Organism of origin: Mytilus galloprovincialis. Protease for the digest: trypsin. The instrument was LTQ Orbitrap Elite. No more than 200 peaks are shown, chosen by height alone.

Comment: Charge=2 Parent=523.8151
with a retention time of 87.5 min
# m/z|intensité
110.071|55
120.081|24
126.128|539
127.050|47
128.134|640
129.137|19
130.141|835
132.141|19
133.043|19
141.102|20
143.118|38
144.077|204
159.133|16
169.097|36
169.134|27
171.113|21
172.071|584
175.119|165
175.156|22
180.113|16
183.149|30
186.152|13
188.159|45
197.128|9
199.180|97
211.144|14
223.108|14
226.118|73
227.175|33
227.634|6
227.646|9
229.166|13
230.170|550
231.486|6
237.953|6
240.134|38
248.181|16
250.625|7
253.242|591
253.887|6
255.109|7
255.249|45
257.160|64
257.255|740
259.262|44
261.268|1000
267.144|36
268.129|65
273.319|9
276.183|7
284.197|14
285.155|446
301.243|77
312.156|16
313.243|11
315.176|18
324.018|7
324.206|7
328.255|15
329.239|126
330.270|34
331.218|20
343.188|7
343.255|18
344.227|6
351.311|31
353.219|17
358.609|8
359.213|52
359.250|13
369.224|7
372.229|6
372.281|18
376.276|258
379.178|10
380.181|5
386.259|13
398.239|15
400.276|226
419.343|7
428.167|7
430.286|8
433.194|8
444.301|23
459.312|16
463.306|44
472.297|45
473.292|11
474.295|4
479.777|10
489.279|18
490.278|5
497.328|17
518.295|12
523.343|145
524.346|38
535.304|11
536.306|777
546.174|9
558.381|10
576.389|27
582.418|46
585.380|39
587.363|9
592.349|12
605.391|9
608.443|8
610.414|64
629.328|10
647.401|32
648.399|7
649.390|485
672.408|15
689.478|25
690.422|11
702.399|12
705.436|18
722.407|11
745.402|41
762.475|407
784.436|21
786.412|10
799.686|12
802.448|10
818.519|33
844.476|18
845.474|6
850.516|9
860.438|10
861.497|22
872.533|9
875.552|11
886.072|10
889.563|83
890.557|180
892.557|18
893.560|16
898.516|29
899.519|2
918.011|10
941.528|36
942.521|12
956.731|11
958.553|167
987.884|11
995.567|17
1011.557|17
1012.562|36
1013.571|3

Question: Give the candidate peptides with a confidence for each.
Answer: NGILIC(+57.02)K(+229.16) (prob. 0.95)

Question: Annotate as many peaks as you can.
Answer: tag reporter = 126.128, tag reporter = 128.134, tag reporter = 129.137, tag reporter = 130.141, C(cam) immonium = 133.043, a2 = 144.077, b2 = 172.071, whole tag = 230.170, a3 = 257.160, b3-H2O = 267.144, b3-NH3 = 268.129, GIL internal = 284.197, b3 = 285.155, y1-NH3 = 359.250, y1 = 376.276, b4 = 398.239, y2-H2O = 518.295, y2 = 536.306, y3 = 649.390, y4 = 762.475, y5 = 875.552